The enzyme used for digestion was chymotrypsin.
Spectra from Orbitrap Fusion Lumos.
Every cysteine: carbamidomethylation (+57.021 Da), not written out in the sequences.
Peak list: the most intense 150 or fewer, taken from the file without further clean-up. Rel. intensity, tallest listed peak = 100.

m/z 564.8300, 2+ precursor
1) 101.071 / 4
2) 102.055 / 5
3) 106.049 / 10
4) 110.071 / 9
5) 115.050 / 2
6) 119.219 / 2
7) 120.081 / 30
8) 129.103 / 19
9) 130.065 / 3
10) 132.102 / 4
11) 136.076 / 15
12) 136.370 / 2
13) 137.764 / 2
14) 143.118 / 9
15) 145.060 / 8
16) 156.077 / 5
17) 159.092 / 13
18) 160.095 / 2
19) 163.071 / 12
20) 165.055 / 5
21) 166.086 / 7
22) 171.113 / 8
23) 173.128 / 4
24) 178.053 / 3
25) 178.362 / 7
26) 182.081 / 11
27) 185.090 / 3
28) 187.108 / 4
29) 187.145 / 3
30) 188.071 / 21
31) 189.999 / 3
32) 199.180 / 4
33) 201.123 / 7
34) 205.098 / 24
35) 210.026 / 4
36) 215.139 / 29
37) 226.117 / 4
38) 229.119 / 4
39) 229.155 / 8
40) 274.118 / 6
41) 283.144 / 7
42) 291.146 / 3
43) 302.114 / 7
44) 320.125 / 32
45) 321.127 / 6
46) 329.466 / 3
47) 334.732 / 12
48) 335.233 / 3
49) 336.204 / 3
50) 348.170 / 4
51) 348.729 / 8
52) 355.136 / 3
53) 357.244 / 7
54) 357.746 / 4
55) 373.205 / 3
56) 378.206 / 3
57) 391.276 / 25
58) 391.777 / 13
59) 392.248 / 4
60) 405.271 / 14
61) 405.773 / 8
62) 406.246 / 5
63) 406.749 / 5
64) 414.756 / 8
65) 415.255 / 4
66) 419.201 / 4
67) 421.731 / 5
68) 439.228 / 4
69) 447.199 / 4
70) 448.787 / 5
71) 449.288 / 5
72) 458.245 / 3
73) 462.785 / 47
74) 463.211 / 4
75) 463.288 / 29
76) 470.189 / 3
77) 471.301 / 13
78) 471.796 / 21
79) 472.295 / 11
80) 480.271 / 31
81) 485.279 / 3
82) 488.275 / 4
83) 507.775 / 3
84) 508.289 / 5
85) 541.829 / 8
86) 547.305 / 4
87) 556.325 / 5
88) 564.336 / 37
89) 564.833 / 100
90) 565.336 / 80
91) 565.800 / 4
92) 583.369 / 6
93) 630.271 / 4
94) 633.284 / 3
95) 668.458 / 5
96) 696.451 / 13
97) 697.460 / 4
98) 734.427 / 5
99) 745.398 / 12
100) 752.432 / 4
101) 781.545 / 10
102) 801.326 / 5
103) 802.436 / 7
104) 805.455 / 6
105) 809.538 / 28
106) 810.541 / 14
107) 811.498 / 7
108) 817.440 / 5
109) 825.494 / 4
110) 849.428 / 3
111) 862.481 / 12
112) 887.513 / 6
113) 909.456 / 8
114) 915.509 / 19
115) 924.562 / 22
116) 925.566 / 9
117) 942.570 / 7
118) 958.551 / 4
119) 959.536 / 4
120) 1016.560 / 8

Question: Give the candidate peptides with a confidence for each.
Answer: VARKQLLDW
Reliability: 99%

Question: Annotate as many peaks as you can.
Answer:
y1: 205.098
y2: 320.125
y6: 802.436
y7: 958.551
b2: 171.113
b5: 583.369
b6: 696.451
b6 2+: 348.729
b7: 809.538
b7 2+: 405.271
b8: 924.562
b8 2+: 462.785
y2-H2O: 302.114
a2: 143.118
a6: 668.458
a7: 781.545
p-NH3 2+: 556.325
p 2+: 564.833
Q immonium: 101.071
W immonium: 159.092
W immonium M+1: 160.095
y2 M+1: 321.127
b7 2+ M+1: 405.773
b8 2+ M+1: 463.288
p 2+ M+1: 565.336
b6 M+1: 697.460
b7 M+1: 810.541
b8 M+1: 925.566

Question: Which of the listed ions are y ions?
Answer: y1, y2, y6 and y7.

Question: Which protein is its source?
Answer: A-kinase anchor protein 4 (AKAP4, Q5JQC9), residues 841 to 849.

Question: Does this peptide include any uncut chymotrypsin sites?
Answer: The count is 2, after L6 and L7.

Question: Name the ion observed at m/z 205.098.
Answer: m/z 205.098 = y1; the last residue (W), charge 1+.